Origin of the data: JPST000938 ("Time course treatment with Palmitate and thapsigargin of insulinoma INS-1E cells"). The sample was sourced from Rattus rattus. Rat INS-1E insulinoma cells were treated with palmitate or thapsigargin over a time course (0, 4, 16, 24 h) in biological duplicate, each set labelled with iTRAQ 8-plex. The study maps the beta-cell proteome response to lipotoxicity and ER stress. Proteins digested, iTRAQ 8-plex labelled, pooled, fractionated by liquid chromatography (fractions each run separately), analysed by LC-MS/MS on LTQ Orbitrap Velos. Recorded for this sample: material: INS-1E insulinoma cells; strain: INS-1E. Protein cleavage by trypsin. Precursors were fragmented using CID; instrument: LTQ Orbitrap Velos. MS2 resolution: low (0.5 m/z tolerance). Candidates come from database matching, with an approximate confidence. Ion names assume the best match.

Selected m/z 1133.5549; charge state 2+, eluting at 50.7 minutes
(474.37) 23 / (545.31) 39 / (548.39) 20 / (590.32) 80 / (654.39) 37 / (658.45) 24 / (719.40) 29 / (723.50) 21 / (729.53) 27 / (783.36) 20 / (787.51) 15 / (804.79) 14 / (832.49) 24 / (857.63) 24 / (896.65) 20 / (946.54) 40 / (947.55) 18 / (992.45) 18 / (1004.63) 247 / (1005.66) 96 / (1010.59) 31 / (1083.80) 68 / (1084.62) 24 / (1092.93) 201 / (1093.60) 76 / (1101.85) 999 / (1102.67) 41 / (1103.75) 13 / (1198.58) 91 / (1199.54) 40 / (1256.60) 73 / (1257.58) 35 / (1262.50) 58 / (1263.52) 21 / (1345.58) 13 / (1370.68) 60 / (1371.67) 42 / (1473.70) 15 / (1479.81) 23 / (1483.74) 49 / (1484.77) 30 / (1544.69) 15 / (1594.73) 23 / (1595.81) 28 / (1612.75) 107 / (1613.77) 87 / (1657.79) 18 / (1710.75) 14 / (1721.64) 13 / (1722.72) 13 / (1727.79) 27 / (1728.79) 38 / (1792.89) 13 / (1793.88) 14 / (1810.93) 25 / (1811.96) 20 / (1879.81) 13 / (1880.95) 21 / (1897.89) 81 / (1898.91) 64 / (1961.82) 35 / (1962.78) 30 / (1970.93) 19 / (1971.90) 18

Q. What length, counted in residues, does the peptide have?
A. 17 residues.

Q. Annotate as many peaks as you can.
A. {"y4": 474.37, "y5": 545.31, "y6": 658.45, "y7": 729.53, "y9": 1004.63, "y11": 1256.60, "y12": 1370.68, "y13": 1483.74, "y14": 1612.75, "y15": 1727.79, "b3": 654.39, "b4": 783.36, "b6": 1010.59, "b8": 1262.50, "b13": 1792.89, "y14-H2O": 1594.73, "y14-NH3": 1595.81, "b6-H2O": 992.45, "y9 isotope": 1005.66, "y11 isotope": 1257.58, "b8 isotope": 1263.52, "y12 isotope": 1371.67, "y13 isotope": 1484.77, "y14 isotope": 1613.77, "b13 isotope": 1793.88}

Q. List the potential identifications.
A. (+304.21)-SM(+15.99)DELNHDFQALALEGR (prob. 0.99)

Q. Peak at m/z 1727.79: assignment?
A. That's y15 at m/z 1727.79, in other words the last 15 residues (DELNHDFQALALEGR), charge 1+.

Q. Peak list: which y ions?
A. y4, y5, y6, y7, y9, y11, y12, y13, y14 and y15.

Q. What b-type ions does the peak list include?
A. b3, b4, b6, b8 and b13.

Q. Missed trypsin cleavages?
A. No site was missed.